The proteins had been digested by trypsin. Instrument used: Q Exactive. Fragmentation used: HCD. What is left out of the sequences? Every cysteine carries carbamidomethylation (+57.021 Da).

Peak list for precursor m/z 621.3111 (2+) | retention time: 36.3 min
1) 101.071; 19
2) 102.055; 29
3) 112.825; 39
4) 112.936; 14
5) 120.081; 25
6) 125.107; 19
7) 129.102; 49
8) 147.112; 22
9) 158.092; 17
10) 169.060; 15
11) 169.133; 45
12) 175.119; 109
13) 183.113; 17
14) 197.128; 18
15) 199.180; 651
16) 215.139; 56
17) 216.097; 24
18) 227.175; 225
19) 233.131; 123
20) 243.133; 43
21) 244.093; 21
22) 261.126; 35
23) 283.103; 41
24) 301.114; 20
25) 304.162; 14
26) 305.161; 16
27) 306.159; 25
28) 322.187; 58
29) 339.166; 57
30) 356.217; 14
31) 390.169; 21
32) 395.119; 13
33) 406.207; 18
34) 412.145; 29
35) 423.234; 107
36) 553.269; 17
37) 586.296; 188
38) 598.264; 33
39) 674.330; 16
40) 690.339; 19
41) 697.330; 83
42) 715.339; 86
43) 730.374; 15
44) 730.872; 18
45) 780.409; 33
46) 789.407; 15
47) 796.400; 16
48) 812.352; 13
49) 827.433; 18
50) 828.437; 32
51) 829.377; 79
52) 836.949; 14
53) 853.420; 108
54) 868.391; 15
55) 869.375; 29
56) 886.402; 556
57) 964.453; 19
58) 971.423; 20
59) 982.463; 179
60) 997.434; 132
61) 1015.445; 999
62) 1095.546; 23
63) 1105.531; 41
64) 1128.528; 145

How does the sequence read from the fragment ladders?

The precursor sits at m/z 621.3111 with charge 2+, so the neutral mass is 1240.608 Da.

Stepping through the y ions from the C-terminus, beginning from water plus a proton (19.018):
y1 175.119: +156.101 = R
y2 322.187: +147.068 = F
y3 423.234: +101.047 = T
y4 586.296: +163.062 = Y
y5 715.339: +129.043 = E
y6 829.377: +114.038 = N
y7 886.402: +57.025 = G
y8 1015.445: +129.043 = E
y9 1128.528: +113.083 = L/I
From: last y ion; to: whole peptide (MH+); difference: 113.09 = L/I

b series, read from the N-terminus, starting from a proton (1.007):
b2 227.175: +226.168 = perhaps L/I + L/I
b3 356.217: +129.042 = E

For the matched peptide, LLEGNEYTFR, the calculated mass is 1240.609 Da. Note that the steps do not separate L from I.

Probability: 0.99
Fragment matches: 175.119 [y1 +R], 322.187 [y2 +F], 423.234 [y3 +T], 586.296 [y4 +Y], 715.339 [y5 +E], 829.377 [y6 +N], 886.402 [y7 +G], 1015.445 [y8 +E], 1128.528 [y9 +L], 227.175 [b2 +LL], 356.217 [b3 +E], 158.092 [y1-NH3], 305.161 [y2-NH3], 406.207 [y3-NH3], 697.330 [y5-H2O], 812.352 [y6-NH3], 868.391 [y7-H2O], 869.375 [y7-NH3], 997.434 [y8-H2O], 199.180 [a2], 215.139 [internal-LE-CO], 216.097 [internal-NE-CO], 243.133 [internal-LE], 244.093 [internal-NE], 283.103 [internal-EGN-H2O], 301.114 [internal-EGN], 102.055 [E immonium], 120.081 [F immonium]
Probably co-isolated: M[Oxidation]IEGVVYEMR, 2+, precursor 621.80. Ions: 261.126 [b2], 306.159 [y2], 390.169 [b3], 598.264 [y4], 796.400 [y6], 853.420 [y7], 982.463 [y8], 1095.546 [y9]